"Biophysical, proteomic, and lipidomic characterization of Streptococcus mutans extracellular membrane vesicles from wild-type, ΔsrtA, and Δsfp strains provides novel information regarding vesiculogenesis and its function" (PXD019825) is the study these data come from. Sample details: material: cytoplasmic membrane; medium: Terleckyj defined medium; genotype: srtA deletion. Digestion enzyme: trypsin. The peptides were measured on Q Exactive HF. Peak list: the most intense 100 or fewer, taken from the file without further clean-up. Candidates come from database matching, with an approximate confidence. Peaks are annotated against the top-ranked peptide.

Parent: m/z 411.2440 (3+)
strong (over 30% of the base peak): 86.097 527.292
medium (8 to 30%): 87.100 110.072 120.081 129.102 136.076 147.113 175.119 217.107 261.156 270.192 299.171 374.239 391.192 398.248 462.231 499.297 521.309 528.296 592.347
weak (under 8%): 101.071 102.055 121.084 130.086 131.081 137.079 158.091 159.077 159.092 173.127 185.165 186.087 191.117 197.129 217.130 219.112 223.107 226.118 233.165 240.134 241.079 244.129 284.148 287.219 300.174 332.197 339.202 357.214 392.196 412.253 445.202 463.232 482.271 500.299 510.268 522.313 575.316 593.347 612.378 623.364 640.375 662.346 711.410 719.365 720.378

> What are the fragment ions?
147.11: y1 +K, 261.16: y2 +N, 131.08: y2 2+, 374.24: y3 +L, 521.31: y4 +F, 592.35: y5 +A, 270.19: b2 +RI, 398.25: b3 +Q, 527.29: b4 +E, 640.38: b5 +L, 711.41: b6 +A, 129.10: y1-H2O, 130.09: y1-NH3, 244.13: y2-NH3, 357.21: y3-NH3, 575.32: y5-NH3, 191.12: b3-NH3 2+, 510.27: b4-NH3, 499.30: a4, 612.38: a5, 219.11: internal-AF, 332.20: internal-LAF, 86.10: imm L/I, 101.07: imm Q, 102.06: imm E, 120.08: imm F, 87.10: imm L/I 13C, 121.08: imm F 13C, 500.30: a4 13C, 522.31: y4 13C, 528.30: b4 13C, 593.35: y5 13C

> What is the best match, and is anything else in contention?
RIQELAFLNK
How sure: 99%
Also possible: n/a
Another precursor seems to contribute: IGQLVGSLASER/3 at m/z 410.57, with 175.12: y1, 299.17: b3, 391.19: y3, 412.25: b4, 462.23: y4, 662.35: y6, 719.37: y7